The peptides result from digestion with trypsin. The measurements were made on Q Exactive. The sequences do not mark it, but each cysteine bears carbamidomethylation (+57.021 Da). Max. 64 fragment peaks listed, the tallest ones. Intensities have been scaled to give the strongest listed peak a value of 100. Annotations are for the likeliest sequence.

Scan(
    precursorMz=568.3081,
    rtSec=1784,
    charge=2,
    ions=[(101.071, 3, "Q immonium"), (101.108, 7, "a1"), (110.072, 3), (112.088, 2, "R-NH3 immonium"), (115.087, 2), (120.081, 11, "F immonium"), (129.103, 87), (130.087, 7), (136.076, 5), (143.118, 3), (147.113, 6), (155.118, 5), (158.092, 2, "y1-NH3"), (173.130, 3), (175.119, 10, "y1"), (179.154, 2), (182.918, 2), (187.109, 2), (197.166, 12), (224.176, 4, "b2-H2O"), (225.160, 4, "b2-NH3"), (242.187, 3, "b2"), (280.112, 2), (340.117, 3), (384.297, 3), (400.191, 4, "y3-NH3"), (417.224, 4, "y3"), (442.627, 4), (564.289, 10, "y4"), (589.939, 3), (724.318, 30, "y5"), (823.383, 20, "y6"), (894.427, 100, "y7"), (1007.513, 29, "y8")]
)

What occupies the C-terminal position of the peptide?
R, that is, arginine.

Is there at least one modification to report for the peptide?
No, none.

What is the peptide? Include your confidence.
  KLAVCFQNR [confident]

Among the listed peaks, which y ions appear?
y1, y3, y4, y5, y6, y7 and y8.

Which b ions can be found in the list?
b2.

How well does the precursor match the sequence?
Computed m/z 568.3057, giving +4.3 ppm error.